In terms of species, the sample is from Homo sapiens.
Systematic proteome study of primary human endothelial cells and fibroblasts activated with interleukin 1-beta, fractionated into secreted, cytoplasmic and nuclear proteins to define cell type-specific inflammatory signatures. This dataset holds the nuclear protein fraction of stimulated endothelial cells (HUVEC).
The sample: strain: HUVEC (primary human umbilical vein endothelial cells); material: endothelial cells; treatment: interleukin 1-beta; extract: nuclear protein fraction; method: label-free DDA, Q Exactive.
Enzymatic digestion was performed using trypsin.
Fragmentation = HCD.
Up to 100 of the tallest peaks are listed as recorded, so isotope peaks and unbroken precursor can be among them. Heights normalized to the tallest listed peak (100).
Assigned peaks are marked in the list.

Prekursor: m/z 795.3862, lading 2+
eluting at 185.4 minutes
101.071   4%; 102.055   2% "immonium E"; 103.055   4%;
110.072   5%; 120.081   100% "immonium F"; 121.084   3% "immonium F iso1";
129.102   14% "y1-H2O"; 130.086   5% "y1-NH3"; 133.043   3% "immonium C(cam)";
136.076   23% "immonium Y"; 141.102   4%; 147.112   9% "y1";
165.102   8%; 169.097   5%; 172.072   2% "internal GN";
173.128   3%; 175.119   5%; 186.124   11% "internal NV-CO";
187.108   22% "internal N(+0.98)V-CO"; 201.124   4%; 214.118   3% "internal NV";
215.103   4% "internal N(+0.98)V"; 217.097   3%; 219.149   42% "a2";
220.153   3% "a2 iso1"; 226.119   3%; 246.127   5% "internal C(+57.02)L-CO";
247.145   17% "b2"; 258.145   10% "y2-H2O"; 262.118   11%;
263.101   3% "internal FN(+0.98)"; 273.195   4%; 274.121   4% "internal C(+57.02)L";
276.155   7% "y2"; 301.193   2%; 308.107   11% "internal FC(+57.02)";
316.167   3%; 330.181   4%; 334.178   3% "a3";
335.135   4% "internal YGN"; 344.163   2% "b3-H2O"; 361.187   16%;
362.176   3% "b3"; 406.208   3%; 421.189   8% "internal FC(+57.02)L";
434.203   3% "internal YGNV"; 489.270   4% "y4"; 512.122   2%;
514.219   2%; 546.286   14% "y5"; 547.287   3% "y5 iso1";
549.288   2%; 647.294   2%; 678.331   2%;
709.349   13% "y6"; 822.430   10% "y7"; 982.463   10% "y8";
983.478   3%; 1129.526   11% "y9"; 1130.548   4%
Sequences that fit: {"VFN(+0.98)VFC(+57.02)LYGNVEK": "95%"}
Modified residues: deamidation on N3 and carbamidomethylation on C6
Theoretical neutral mass: 1588.7596 Da
Error: -1.1 ppm
Cleavages seen: 10 of 12
Source protein: Heterogeneous nuclear ribonucleoprotein L (HNRNPL, P14866)
Order not fixed by the main ion series: V1-F2, N10-V11